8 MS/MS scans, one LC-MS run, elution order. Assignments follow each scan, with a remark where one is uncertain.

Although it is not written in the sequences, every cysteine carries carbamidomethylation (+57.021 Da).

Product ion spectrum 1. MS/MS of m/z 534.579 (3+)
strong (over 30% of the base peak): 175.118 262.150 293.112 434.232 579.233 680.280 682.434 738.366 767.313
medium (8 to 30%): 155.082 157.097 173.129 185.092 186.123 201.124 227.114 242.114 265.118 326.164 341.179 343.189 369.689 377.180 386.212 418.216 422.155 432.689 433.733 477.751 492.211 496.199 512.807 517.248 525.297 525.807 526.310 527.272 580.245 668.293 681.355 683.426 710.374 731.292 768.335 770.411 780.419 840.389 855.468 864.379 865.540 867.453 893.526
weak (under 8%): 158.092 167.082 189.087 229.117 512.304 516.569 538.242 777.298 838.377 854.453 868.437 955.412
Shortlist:
  WRPSPGGPSTSDDSR (confidence 99%)
Modified residues: none
Formula: C66H100N22O25
Cleavages seen: 11 of 14
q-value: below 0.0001
Annotated peaks: int PG 155.082, int PS-CO 157.097, y1-NH3 158.092, int PS-H2O 167.082, y1 175.118, int PS 185.092, int ST 189.087, int SPG 242.114, y2 262.150, b2-NH3 326.164, b6^2+ 341.179, b2 343.189, b7^2+ 369.689, y3 377.180, b8^2+ 418.216, y8^2+ 432.689, y4 492.211, b4 527.272, y11^2+ 538.242, y5 579.233, y6 680.280, b6 681.355, a7 710.374, b7 738.366, y7 767.313, y8 864.379

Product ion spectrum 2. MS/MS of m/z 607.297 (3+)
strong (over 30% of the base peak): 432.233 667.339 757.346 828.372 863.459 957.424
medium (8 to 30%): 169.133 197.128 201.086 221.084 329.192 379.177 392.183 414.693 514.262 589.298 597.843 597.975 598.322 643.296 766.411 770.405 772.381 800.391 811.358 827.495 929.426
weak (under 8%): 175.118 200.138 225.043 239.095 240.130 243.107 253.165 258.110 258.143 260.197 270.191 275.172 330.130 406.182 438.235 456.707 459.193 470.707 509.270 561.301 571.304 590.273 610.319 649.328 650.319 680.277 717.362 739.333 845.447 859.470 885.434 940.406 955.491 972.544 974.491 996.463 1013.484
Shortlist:
  LREDENAEPVGTAYQK (confidence 99%)
Modified residues: none
Formula: C77H122N22O29
Cleavages seen: 12 of 15
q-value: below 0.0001
Annotated peaks: int PV-CO 169.133, int PV 197.128, int AE 201.086, b2-NH3 253.165, y2-NH3 258.143, b2 270.191, y2 275.172, b6^2+ 379.177, b7-NH3^2+ 406.182, b7^2+ 414.693, y8^2+ 432.233, y3 438.235, b8-NH3^2+ 470.707, y4 509.270, b4 514.262, y11^2+ 589.298, y5 610.319, b5 643.296, y6-H2O 649.328, y6-NH3 650.319, y6 667.339, b6-H2O 739.333, b6 757.346, y7 766.411, a7 800.391, b7-NH3 811.358, b7 828.372, y8-H2O 845.447, y8 863.459, a8 929.426, b8-NH3 940.406, b8 957.424, y9-H2O 974.491

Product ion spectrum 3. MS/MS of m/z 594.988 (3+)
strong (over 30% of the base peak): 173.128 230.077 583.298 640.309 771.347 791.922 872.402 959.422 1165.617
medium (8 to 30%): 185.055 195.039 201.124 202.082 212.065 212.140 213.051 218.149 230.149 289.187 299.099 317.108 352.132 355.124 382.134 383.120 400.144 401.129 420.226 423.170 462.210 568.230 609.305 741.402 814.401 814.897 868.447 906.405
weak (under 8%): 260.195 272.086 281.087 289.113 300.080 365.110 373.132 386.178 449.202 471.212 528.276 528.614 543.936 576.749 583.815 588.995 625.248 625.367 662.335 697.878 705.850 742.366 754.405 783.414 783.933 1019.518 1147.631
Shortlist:
  SLTSTKPTVNEHDLLK (confidence 99%)
Modified residues: none
Formula: C77H131N21O27
Cleavages seen: 9 of 15
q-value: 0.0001
Annotated peaks: a2 173.128, b2 201.124, y2 260.195, int EHD 382.134, precursor-H2O^3+ 588.995, y5 625.367, y12^2+ 697.878, b13^2+ 705.850, y13^2+ 741.402, y6 754.405, y14-NH3^2+ 783.414, y14^2+ 791.922, y7 868.447, y10-H2O 1147.631, y10 1165.617
Probable co-eluting peptide: DNSTMGYMAAK (2+), giving y2 218.149, b2 230.077, y3 289.187, b3 317.108, y4 420.226, y6 640.309, y7 771.347, y8 872.402, y9 959.422

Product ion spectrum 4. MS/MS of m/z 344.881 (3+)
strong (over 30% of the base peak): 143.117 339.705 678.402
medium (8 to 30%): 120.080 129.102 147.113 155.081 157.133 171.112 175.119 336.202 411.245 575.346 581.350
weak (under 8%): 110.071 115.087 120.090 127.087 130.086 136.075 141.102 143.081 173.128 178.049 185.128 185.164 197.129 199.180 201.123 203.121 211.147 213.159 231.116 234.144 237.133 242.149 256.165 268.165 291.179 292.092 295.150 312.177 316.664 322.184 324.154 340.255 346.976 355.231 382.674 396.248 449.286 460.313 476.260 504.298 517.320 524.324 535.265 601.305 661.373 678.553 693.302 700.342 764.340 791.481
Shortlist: not identified

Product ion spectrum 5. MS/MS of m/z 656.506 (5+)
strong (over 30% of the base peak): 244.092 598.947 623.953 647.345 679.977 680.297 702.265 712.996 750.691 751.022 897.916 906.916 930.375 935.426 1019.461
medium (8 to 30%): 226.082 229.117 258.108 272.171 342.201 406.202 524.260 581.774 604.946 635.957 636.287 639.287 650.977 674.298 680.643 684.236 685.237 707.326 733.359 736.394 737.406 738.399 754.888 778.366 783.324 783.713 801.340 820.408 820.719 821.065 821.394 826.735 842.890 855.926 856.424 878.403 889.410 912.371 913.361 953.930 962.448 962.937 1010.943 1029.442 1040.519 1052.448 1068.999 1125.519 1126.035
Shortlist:
  NETGGGEGVEVLVNEPYEKDDGEKGQYTHK (confidence 90%)
Modified residues: none
Formula: C139H212N38O54
Cleavages seen: 13 of 29
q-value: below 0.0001
Protein's organism: Cricetulus griseus
Annotated peaks: b2-H2O 226.082, int VE 229.117, b2 244.092, int EVL 342.201, y9^2+ 524.260, y10^2+ 581.774, y15^3+ 598.947, y11^2+ 639.287, y17^3+ 679.977, b8-NH3 685.237, b8 702.265, y18^3+ 712.996, y6 733.359, y19^3+ 750.691, y19^3+ M+1 751.022, b9-H2O 783.324, y20^3+ 783.713, b9 801.340, y21^3+ 826.735, y15-NH3^2+ 889.410, y15^2+ 897.916, b10-H2O 912.371, b10-NH3 913.361, b10 930.375, y16-NH3^2+ 953.930, y16^2+ 962.448, y17-NH3^2+ 1010.943, y17^2+ 1019.461, b11 1029.442, y18^2+ 1068.999, y19^2+ 1125.519

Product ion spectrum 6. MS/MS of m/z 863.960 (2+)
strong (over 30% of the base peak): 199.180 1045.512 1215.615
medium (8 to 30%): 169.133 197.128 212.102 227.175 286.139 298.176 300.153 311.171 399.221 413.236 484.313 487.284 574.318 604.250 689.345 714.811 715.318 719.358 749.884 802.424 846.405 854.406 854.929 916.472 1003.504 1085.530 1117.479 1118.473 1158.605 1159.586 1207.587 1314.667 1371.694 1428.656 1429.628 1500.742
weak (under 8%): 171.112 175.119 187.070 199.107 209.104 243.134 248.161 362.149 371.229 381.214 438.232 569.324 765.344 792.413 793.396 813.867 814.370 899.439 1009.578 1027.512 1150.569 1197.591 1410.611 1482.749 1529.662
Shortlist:
  LLEGVGLENIDSPAATK (confidence 99%)
Modified residues: none
Formula: C75H127N19O27
Cleavages seen: 12 of 16
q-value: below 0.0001
Annotated peaks: int GL 171.112, int EG 187.070, a2 199.180, b2 227.175, int LE 243.134, y2 248.161, int EGV 286.139, int LEG 300.153, int LEGV 399.221, b4 413.236, y5 487.284, b6 569.324, y6 574.318, y7 689.345, y8 802.424, y9-NH3 899.439, y9 916.472, y10-H2O 1027.512, y10 1045.512, y11 1158.605, y12-H2O 1197.591, y12 1215.615, y13 1314.667, y14 1371.694, y15-H2O 1482.749, y15 1500.742
Probable co-eluting peptide: YTQQGFGNLPICMAK (2+), giving y6 719.358, y9 1003.504, y10 1150.569, y11 1207.587

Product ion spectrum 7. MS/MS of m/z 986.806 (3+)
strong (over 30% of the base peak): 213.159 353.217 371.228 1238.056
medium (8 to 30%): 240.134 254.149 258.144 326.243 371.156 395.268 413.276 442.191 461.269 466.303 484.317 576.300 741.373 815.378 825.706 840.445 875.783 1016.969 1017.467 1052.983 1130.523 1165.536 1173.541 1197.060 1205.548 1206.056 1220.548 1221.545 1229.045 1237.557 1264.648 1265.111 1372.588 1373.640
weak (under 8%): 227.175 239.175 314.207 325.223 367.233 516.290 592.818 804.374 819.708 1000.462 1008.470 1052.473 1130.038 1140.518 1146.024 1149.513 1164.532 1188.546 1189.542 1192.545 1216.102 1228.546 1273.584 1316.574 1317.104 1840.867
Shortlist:
  VIISAPSADAPMFVM(ox)GMNQDKYDNSLK (confidence 35%)
  VIISAPSADAPMFVMGM(ox)NQDKYDNSLK (confidence 35%)
  VIISAPSADAPM(ox)FVMGMNQDKYDNSLK (confidence 20%)
The site of the modification is ambiguous.
Annotated peaks for the first candidate: b2 213.159, int IIS 314.207, b3 326.243, int PSAD 371.156, b4-H2O 395.268, b4 413.276, y4 461.269, b5-H2O 466.303, b5 484.317, y5 576.300, y17-H2O^2+ 1008.470, y17^2+ 1017.467, y18^2+ 1052.983, y20^2+ 1146.024, y21^2+ 1189.542, y22-CH4SO^2+ 1206.056, y22-H2O^2+ 1229.045, y22^2+ 1238.056, y23^2+ 1273.584, y24^2+ 1317.104, y25^2+ 1373.640

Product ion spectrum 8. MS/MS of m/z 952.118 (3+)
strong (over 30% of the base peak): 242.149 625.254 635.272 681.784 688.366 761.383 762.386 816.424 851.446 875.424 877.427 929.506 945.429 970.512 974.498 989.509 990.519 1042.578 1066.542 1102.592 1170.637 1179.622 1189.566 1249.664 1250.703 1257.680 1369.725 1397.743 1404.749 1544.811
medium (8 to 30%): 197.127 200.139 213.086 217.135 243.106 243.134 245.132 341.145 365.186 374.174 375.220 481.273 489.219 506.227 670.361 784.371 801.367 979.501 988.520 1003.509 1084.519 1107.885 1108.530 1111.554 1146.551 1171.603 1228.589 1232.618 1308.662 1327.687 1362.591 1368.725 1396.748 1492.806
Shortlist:
  MLETCGDAENQLALELSQYEALVEK (confidence 90%)
Modified residues: only the fixed ones
Formula: C121H196N30O45S2
Cleavages seen: 9 of 24
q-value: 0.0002
Annotated peaks: a2 217.135, b2 245.132, b3 374.174, y3 375.220, y7 851.446, y8 979.501, y9 1066.542, y10 1179.622, y11 1308.662, y13 1492.806
Probable co-eluting peptide: GTLGGLFSQILQGEDIVR (2+), giving y6 688.366, y7 816.424, y8 929.506, y11 1257.680, y12 1404.749

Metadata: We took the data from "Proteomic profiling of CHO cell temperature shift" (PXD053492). The specimen is from Cricetulus griseus. Experimental condition: strain: CHO-K1 (monoclonal antibody producing); material: cells; medium: SFM-II; treatment: temperature shift to 31 °C. The proteins were cleaved with trypsin. Run on Orbitrap Eclipse, fragmented with HCD.